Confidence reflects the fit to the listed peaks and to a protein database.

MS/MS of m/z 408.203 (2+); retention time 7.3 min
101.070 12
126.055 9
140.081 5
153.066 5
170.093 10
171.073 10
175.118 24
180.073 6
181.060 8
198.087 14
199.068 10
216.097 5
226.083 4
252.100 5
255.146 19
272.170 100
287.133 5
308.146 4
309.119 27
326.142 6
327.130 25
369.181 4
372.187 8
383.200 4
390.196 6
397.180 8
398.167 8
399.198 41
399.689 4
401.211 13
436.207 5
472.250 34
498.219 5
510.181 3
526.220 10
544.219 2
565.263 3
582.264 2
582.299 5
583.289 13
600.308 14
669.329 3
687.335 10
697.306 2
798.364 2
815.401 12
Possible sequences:
1. QSQAEPR (near certain, 99%)
PTMs: none; Intensity explained: 75%; Backbone bonds with an ion: 6 of 6; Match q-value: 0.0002; Order not shown by the fragments: none
Peak annotations: {"a1": 101.070, "y1": 175.118, "b2-H2O": 198.087, "b2-NH3": 199.068, "b2": 216.097, "y2-NH3": 255.146, "y2": 272.170, "internal SQA": 287.133, "b3-H2O": 326.142, "b3-NH3": 327.130, "y3-H2O": 383.200, "b4-H2O": 397.180, "b4-NH3": 398.167, "precursor-H2O++": 399.198, "precursor-NH3++": 399.689, "y3": 401.211, "y4": 472.250, "b5-H2O": 526.220, "y5-H2O": 582.299, "y5-NH3": 583.289, "y5": 600.308, "y6-H2O": 669.329, "y6": 687.335, "precursor": 815.401}

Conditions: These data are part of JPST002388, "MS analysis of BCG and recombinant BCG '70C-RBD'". The sample: organism: Mycobacterium bovis BCG; medium: Sauton medium; extract: SDS-PAGE gel band, in-gel trypsin digest. Proteins were cut into peptides with trypsin. Instrument | TripleTOF 5600.